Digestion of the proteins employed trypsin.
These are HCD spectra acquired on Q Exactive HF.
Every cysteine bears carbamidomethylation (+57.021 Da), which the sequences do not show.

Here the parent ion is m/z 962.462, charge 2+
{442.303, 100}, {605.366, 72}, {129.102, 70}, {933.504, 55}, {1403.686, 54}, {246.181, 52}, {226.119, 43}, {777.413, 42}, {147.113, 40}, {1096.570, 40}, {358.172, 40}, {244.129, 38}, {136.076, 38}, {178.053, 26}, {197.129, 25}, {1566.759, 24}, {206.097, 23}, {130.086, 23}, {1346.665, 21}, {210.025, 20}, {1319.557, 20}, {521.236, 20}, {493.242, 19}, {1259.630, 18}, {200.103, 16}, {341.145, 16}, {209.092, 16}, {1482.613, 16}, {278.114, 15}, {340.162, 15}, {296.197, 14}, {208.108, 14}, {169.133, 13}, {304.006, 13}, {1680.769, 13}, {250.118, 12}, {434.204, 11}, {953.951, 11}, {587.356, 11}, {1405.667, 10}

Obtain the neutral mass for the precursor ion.
The expression (m/z − 1.00728) × 2 evaluates to 1922.909 Da.

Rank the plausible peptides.
DKNYGSYYGVGDYPVVK (0.99)

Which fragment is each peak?
129.102	y1-18
130.086	y1-17
136.076	immonium Y
147.113	y1
169.133	PV-28 internal
197.129	PV internal
226.119	b2-18
244.129	b2
246.181	y2
250.118	NY-28 internal
278.114	NY internal
296.197	PVV internal
340.162	b3-18
341.145	b3-17
358.172	b3
442.303	y4
493.242	a4
521.236	b4
605.366	y5
777.413	y7
933.504	y9
953.951	precursor-17(2+)
1096.570	y10
1259.630	y11
1319.557	b12
1346.665	y12
1403.686	y13
1482.613	b13
1566.759	y14

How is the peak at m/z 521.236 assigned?
m/z 521.236 is b4: the first 4 residues (DKNY), charge 1+.